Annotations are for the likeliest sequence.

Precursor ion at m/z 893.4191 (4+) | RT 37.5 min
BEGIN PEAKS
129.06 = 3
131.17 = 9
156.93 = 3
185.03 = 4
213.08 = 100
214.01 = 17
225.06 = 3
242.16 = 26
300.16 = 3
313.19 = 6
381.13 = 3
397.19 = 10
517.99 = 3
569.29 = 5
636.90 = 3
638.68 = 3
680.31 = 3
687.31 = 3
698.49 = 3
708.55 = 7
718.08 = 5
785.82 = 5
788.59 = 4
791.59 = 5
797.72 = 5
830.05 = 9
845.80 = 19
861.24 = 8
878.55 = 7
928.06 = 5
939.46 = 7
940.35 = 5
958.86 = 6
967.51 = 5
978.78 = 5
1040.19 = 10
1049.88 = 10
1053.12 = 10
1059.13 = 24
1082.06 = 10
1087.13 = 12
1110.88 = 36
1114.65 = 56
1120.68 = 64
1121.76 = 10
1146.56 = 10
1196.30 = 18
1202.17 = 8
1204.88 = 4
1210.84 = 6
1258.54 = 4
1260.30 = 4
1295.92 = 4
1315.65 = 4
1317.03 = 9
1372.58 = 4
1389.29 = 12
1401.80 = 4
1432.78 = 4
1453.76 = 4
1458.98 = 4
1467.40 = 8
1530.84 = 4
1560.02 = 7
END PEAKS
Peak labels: 213.08 (y(2) +PP), 300.16 (y(3) +S), 397.19 (y(4) +P), 569.29 (y(6) +TA), 698.49 (y(7) +E), 1082.06 (y(20)(2+)), 845.80 (y(23)(3+) +QED), 1317.03 (y(24)(2+) +P), 1087.13 (y(30)(3+)), 1110.88 (y(31)(3+) +A), 242.16 (b(2) +LQ), 313.19 (b(3) +A), 939.46 (b(9)), 1196.30 (b(22)(2+)), 1260.30 (b(23)(2+) +K), 1059.13 (b(29)(3+)), 1120.68 (b(31)(3+) +PS), 680.31 (y(7)-18), 225.06 (b(2)-17), 1146.56 (b(21)(2+) or b(11)-18), 940.35 (b(9)+i)
Proposed peptides:
- LQASSEGHEPQEDDDLAQRGQVKQEPETAPSPP, very likely, 90%
Mods: none
Calculated mass: 3569.6506 Da
Share of listed intensity explained: 55%
From protein: Small ribosomal subunit protein mS23 (Mrps23, Q8VE22)
Location: 145-177
Protein's organism: Mus musculus
Order not fixed by the main ion series: L1-Q2, S4-E9, Q11-D13, D14-V22, Q24-P26, T28-A29

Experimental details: Species of origin: Mus musculus. Conditions of this sample: strain: Swiss; material: brain synaptic membrane fraction; time: postnatal day 15. For digestion, trypsin was used. Fragmentation: HCD; instrument: Orbitrap Fusion. Fragment masses are of low resolution, good to about 0.5 m/z.